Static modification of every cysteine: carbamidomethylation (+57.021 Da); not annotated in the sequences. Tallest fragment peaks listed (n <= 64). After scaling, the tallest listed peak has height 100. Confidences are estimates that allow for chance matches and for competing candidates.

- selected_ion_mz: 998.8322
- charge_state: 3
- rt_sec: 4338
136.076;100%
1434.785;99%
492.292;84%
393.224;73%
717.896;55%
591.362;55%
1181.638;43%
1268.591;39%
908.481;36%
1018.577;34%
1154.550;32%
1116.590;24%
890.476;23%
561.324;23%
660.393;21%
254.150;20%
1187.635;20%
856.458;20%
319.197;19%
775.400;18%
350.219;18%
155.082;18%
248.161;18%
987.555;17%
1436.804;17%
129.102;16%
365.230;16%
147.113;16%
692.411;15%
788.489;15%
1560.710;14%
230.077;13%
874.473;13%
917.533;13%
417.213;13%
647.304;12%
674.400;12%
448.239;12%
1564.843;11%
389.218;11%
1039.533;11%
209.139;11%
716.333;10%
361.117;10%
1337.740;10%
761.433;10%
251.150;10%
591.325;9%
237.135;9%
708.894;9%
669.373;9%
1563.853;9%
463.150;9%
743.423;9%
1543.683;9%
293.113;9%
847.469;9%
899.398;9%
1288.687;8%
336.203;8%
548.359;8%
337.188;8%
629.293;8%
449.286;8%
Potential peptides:
  (carb)-VIHVVTSEMDNYEPGVYTEKVLEATK (confidence 99%)
Precursor error: +1.9 ppm
Bonds covered: 21 of 25
From protein: Catenin alpha-1 (CTNNA1, P35221)
Position in protein: 552-577
Observed mass: 2993.475 Da
Explained peaks:
147.11,y1
248.16,y2
319.20,y3
448.24,y4
561.32,y5
660.39,y6
788.49,y7
917.53,y8
1018.58,y9
1181.64,y10
591.33,y10²⁺
1337.74,y12
669.37,y12²⁺
1434.79,y13
717.90,y13²⁺
393.22,b3
492.29,b4
591.36,b5
692.41,b6
908.48,b8
1039.53,b9
1154.55,b10
1268.59,b11
716.33,b12²⁺
1560.71,b13
129.10,y1-H2O
708.89,y13-H2O²⁺
674.40,b6-H2O
761.43,b7-H2O
890.48,b8-H2O
1543.68,b13-NH3
365.23,a3
155.08,internal PG
209.14,internal HV-CO
230.08,internal DN
237.14,internal HV
251.15,internal IH
254.15,internal PGV
293.11,internal YE
336.20,internal HVV
350.22,internal IHV
361.12,internal MDN
417.21,internal PGVY
449.29,internal IHVV
463.15,internal SEMD
647.30,internal PGVYTE
136.08,Imm-Y

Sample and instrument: Taxon: Homo sapiens. Recorded for this sample: clinical group: histologically normal; time: fetal; material: ovary; extract: basic reversed-phase peptide fractionation; method: basic reversed-phase fractionation, LTQ Orbitrap Elite; fraction: 21. Protease for the digest: trypsin. Ions fragmented via HCD.